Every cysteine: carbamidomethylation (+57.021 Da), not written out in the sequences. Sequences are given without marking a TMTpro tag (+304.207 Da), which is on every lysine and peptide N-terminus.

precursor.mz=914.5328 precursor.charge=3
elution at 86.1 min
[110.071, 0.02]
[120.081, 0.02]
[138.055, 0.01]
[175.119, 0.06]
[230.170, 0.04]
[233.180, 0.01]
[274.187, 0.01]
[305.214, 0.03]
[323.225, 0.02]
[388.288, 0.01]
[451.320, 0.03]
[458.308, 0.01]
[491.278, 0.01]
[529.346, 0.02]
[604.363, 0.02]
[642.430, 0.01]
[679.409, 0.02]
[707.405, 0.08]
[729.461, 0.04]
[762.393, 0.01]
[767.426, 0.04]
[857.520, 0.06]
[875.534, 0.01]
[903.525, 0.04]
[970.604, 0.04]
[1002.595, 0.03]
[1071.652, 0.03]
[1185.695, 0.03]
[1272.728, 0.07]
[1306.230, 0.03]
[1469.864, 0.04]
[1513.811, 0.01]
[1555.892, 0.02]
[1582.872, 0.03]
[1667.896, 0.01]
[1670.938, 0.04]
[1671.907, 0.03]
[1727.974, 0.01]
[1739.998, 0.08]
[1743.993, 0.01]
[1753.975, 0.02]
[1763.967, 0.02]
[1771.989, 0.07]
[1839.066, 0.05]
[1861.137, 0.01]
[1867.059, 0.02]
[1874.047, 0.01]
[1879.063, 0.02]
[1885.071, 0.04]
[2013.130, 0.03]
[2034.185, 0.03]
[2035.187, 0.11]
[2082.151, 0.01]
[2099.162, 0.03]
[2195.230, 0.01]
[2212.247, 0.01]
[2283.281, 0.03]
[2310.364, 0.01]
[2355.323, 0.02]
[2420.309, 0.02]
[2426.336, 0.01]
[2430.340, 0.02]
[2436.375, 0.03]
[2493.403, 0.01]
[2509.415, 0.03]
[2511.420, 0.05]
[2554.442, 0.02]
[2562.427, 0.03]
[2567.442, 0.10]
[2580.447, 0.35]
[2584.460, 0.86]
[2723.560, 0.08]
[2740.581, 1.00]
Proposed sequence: Q(-nh3)YKPVVYSNTIQSLAAIVR, probability 0.70
Peak identities: 175.119 y1, 274.187 y2, 305.214 intact tag, 458.308 y4, 529.346 y5, 642.430 y6, 729.461 y7, 857.520 y8, 970.604 y9, 1071.652 y10, 1185.695 y11, 1272.728 y12, 1469.864 b7, 1670.938 b9, 1743.993 a10, 1753.975 b10-H2O, 1771.989 b10, 1867.059 b11-H2O, 1885.071 b11, 2013.130 b12, 2082.151 b13-H2O, 2195.230 b14-H2O, 2355.323 b16

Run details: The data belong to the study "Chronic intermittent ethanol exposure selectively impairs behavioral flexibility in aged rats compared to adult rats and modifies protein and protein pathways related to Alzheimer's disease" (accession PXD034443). The biological source of the sample is Rattus norvegicus. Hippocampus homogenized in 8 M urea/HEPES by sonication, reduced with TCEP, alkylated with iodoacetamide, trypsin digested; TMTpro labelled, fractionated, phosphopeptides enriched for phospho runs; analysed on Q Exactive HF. Sample details: material: hippocampus; time: young adult (8 weeks old at start); tmt mix: ethanol gavage and water gavage rats; fraction: 24. Protease: trypsin. Tandem mass spectra were obtained on Q Exactive HF.